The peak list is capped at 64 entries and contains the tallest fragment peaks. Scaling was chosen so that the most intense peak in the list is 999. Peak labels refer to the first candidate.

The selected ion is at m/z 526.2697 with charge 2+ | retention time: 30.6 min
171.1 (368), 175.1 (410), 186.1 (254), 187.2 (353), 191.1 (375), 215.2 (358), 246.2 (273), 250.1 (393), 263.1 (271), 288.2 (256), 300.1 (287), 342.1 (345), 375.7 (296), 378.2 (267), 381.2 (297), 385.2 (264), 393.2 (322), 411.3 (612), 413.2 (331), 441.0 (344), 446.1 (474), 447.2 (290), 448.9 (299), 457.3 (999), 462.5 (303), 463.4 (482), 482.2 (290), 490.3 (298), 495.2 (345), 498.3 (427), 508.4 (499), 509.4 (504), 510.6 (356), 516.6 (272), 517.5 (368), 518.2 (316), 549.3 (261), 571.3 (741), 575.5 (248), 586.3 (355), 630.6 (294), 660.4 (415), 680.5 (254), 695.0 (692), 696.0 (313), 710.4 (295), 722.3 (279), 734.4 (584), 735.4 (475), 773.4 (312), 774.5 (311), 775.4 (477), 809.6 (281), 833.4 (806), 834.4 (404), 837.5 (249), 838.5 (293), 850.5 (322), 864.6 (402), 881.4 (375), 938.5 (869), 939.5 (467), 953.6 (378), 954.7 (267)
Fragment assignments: y1 +R = 175.1; y2 +A = 246.2; y4 +PN = 457.3; y5 +N = 571.3; y6 +Y = 734.4; y7 +F = 881.4; y8 +G = 938.5; b2 +LG = 171.1; b3-H2O = 300.1; precursor-H2O++ = 517.5; y8 isotope = 939.5
Possible peptides: {"LGFYNPNAR": 0.99}
Modified residues: none | Calculated mass: 1050.5247 Da | Bond coverage: 7 of 8 | Measured neutral mass: 1050.525 Da | Residues the ladder does not order: P6-N7

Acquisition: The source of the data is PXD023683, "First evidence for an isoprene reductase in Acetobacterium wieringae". The sample: organism: enrichment culture (Acetobacterium wieringae and Comamonas sp.); material: cells; medium: H2/bicarbonate minimal medium; treatment: no isoprene; time: 10 days. Digestion of the proteins employed trypsin. Tandem mass spectra were obtained on Orbitrap Fusion Lumos by means of HCD fragmentation. Low-resolution MS/MS; allow 0.5 m/z on fragment masses.